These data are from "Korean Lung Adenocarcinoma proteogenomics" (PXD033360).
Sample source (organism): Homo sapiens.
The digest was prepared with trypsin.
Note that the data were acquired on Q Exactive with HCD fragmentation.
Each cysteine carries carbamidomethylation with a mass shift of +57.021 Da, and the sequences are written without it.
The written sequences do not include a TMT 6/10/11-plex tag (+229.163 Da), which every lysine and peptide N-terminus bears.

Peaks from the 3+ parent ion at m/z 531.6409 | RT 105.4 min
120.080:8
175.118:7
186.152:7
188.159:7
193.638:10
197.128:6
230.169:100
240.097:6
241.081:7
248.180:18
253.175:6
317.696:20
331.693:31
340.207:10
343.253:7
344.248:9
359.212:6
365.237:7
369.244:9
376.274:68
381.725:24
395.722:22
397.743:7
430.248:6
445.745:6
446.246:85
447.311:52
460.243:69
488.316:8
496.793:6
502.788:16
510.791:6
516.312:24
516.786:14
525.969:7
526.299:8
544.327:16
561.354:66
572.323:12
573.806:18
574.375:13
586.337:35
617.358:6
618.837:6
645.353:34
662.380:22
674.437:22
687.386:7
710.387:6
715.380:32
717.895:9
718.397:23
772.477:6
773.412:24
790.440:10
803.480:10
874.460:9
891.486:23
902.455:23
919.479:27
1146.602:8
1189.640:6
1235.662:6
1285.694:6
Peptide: RFEQEINAK
Estimated confidence: very high
Mods: only the fixed ones; Formula: C65[13C]8H119N17[15N]2O20; Calculated monoisotopic mass: 1591.9088 Da; Precursor mass error: -5.0 ppm; Bonds covered: 7 of 8; Source protein: Serine/threonine-protein kinase 10 (STK10, O94804); Observed mass: 1591.901 Da
Peak labels:
120.080:8 "imm. F"
175.118:7 "n/a"
186.152:7 "n/a"
188.159:7 "n/a"
193.638:10 "b1²⁺"
197.128:6 "n/a"
230.169:100 "tag ion"
240.097:6 "n/a"
241.081:7 "n/a"
248.180:18 "n/a"
253.175:6 "n/a"
317.696:20 "n/a"
331.693:31 "b3²⁺"
340.207:10 "n/a"
343.253:7 "n/a"
344.248:9 "n/a"
359.212:6 "n/a"
365.237:7 "n/a"
369.244:9 "n/a"
376.274:68 "y1"
381.725:24 "n/a"
395.722:22 "b4²⁺"
397.743:7 "n/a"
430.248:6 "n/a"
445.745:6 "n/a"
446.246:85 "n/a"
447.311:52 "y2"
460.243:69 "b5²⁺"
488.316:8 "n/a"
496.793:6 "n/a"
502.788:16 "n/a"
510.791:6 "n/a"
516.312:24 "b2-NH3"
516.786:14 "b6²⁺"
525.969:7 "precursor-NH3³⁺"
526.299:8 "precursor-NH3³⁺ isotope"
544.327:16 "y3-NH3"
561.354:66 "y3"
572.323:12 "n/a"
573.806:18 "b7²⁺"
574.375:13 "n/a"
586.337:35 "n/a"
617.358:6 "n/a"
618.837:6 "n/a"
645.353:34 "b3-NH3"
662.380:22 "b3"
674.437:22 "y4"
687.386:7 "n/a"
710.387:6 "n/a"
715.380:32 "n/a"
717.895:9 "n/a"
718.397:23 "n/a"
772.477:6 "n/a"
773.412:24 "b4-NH3"
790.440:10 "b4"
803.480:10 "y5"
874.460:9 "n/a"
891.486:23 "a5"
902.455:23 "b5-NH3"
919.479:27 "b5"
1146.602:8 "b7"
1189.640:6 "y8-H2O"
1235.662:6 "n/a"
1285.694:6 "n/a"